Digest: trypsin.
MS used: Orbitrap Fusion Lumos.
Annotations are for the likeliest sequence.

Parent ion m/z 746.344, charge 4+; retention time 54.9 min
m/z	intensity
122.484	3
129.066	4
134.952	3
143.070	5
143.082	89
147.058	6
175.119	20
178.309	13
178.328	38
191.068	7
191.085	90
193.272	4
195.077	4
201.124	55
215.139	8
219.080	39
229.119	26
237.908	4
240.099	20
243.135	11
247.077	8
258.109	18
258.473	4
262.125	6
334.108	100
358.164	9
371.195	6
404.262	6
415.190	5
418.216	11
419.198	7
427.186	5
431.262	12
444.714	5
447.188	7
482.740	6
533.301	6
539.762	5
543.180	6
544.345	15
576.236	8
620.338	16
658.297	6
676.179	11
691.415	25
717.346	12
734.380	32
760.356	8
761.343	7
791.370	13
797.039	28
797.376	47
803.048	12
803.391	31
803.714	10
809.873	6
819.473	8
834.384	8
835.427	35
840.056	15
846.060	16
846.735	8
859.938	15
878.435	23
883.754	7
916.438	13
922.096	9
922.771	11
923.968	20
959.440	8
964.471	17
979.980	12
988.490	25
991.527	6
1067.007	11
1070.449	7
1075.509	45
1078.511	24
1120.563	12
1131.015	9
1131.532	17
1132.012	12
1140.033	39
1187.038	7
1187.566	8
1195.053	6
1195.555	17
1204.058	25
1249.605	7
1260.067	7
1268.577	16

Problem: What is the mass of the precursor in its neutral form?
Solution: 2981.347 Da, found by subtracting 1.00728 from the m/z and multiplying the difference by 4.

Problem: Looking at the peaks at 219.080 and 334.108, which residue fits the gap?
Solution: The separation is 115.028, consistent with aspartate (D) at residue mass 115.027.

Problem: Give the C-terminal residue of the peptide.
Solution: The residue is arginine (R).

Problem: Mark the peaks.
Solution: b3 334.108, a2 191.085, internal-DL-CO 201.124, y17++ 1075.509, y18++ 1140.033, b2 219.080, y7 835.427, y6 734.380, y13++ 803.391, internal-DL 229.119, y16++ 988.490, y19++ 1204.058, y9 1078.511, y1 175.119, internal-EQ-H2O 240.099, y15++ 923.968, internal-EQ 258.109, y19-NH3++ 1195.555, y18-NH3++ 1131.532, y8 964.471, y5 620.338, y20+++ 846.060, y20++ 1268.577, y14++ 859.938, y16-NH3++ 979.980, y17+++ 717.346, y19+++ 803.048, internal-LE 243.135, y7++ 418.216, y17-NH3++ 1067.007, internal-DLE 358.164, y18-H2O++ 1131.015, y22+++ 922.096, internal-LE-CO 215.139, b5 576.236, internal-MD 247.077, y18+++ 760.356, y21+++ 883.754, a4 419.198, y20-NH3++ 1260.067, b4 447.188, y8++ 482.740, y19-H2O++ 1195.053, internal-LEQ 371.195, y4 533.301, y3 404.262, y9++ 539.762

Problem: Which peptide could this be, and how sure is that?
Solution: SMDLEQEC[+71.0371]EQLREELNETNSETKR, 0.99

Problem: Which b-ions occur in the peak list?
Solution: b2, b3, b4 and b5.

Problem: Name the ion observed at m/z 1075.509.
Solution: The ion y17++ accounts for m/z 1075.509: the last 17 residues (CEQLREELNETNSETKR), charge 2+.

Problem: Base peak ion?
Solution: The peak at m/z 334.108 comes from b3, that is, the first 3 residues (SMD), charge 1+.

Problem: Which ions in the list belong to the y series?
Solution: y1, y3, y4, y5, y6, y7, y8, y9, y13, y14, y15, y16, y17, y18, y19, y20, y21 and y22.